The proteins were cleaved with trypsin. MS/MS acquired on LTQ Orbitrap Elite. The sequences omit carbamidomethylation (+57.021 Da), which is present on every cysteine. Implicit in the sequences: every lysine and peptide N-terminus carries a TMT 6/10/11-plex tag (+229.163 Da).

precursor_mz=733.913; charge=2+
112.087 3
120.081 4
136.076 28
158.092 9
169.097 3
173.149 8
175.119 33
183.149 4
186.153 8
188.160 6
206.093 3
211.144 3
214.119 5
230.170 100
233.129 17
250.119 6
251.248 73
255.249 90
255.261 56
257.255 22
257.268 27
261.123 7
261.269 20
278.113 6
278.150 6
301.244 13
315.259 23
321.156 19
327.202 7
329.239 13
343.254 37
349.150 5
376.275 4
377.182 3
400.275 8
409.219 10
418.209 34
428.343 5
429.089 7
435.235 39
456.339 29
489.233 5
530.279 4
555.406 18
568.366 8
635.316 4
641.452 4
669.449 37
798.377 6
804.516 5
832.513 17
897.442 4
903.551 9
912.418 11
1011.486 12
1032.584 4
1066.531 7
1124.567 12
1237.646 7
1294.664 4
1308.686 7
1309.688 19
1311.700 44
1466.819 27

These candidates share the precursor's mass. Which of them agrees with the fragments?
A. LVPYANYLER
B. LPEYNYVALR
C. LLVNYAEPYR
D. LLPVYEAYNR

C fits best.

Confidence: 0.99
Assignments: whole tag at 230.170 | y3 at 435.235 | b1 at 343.254 | b4 at 669.449 | y3-NH3 at 418.209 | y1 at 175.119 | b2 at 456.339 | Y immonium at 136.076 | precursor at 1466.819 | a1 at 315.259 | y2-NH3 at 321.156 | b3 at 555.406 | b5 at 832.513 | y8 at 1011.486 | y9 at 1124.567 | y7 at 912.418 | y1-NH3 at 158.092 | b6 at 903.551 | internal-LVN at 327.202 | y6 at 798.377 | internal-NYA at 349.150 | a5 at 804.516 | a2 at 428.343 | y5 at 635.316 | a4 at 641.452 | b7 at 1032.584 | internal-VNY at 377.182 | R-NH3 immonium at 112.087